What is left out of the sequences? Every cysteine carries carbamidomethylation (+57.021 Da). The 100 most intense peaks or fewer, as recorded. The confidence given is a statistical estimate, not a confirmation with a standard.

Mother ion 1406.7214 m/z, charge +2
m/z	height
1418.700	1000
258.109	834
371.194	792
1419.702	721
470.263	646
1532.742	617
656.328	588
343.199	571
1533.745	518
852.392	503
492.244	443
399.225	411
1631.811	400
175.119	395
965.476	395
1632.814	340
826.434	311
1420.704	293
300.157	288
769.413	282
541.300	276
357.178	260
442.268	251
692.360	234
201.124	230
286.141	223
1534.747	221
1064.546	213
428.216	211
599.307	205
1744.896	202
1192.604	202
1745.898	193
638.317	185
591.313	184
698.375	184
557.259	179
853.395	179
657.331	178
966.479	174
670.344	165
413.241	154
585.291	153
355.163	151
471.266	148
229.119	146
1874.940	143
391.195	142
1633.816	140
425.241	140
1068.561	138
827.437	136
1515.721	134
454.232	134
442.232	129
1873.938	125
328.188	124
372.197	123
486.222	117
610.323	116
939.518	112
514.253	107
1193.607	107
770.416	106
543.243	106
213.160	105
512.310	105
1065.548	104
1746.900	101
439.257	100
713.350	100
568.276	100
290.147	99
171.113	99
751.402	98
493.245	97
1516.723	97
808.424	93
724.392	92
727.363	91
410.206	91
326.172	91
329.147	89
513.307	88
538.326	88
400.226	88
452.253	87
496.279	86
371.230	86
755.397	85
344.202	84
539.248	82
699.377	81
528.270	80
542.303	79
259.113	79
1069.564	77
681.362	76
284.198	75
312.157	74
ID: AADIVADIGLEIVNPEQVICTVTTDR
Confidence: near certain
Mods: only the fixed ones
Source protein: DNA-directed RNA polymerase subunit alpha (rpoA, Q8RE44)
Residues: 111-136
Species: Fusobacterium nucleatum
Precursor neutral mass: 2811.428 Da
Residues the ladder does not order: A1-D3, P15-E16
Peak identities: 171.113: int. VA; 175.119: y1+; 201.124: int. TV; 213.160: int. IV; 229.119: int. DI; 258.109: b3+; 259.113: b3+ isotope; 284.198: int. IVA; 286.141: int. VAD; 290.147: y2+; 300.157: int. ADI; 328.188: int. DIV; 343.199: a4+; 344.202: a4+ isotope; 355.163: int. PEQ; 357.178: int. EQV; 371.194: b4+; 372.197: b4+ isotope; 391.195: y3+; 399.225: int. ADIV; 400.226: int. ADIV isotope; 413.241: int. IGLE; 442.268: a5+; 452.253: b5-H2O+; 454.232: int. PEQV; 470.263: b5+; 471.266: b5+ isotope; 492.244: y4+; 493.245: y4+ isotope; 513.307: a6+; 541.300: b6+; 542.303: b6+ isotope; 591.313: y5+; 638.317: b7-H2O+; 656.328: b7+; 657.331: b7+ isotope; 692.360: y6+; 751.402: b8-H2O+; 769.413: b8+; 770.416: b8+ isotope; 808.424: b9-H2O+; 826.434: b9+; 827.437: b9+ isotope; 852.392: y7+; 853.395: y7+ isotope; 939.518: b10+; 965.476: y8+; 966.479: y8+ isotope; 1064.546: y9+; 1065.548: y9+ isotope; 1068.561: b11+; 1069.564: b11+ isotope; 1192.604: y10+; 1193.607: y10+ isotope; 1418.700: y12+; 1419.702: y12+ isotope; 1420.704: y12+ 2nd isotope; 1515.721: y13-NH3+; 1516.723: y13-NH3+ isotope; 1532.742: y13+; 1533.745: y13+ isotope; 1534.747: y13+ 2nd isotope; 1631.811: y14+; 1632.814: y14+ isotope; 1633.816: y14+ 2nd isotope; 1744.896: y15+; 1745.898: y15+ isotope; 1746.900: y15+ 2nd isotope; 1873.938: y16+; 1874.940: y16+ isotope

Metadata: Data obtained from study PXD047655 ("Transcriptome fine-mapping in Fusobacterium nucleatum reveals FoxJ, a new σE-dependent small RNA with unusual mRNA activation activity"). Source species: Fusobacterium nucleatum subsp. nucleatum ATCC 23726. The sample: strain: ATCC 23726; material: cells; genome: NZ_CP028109.1. Digested with trypsin. Acquisition details: instrument Orbitrap Fusion, fragmentation HCD.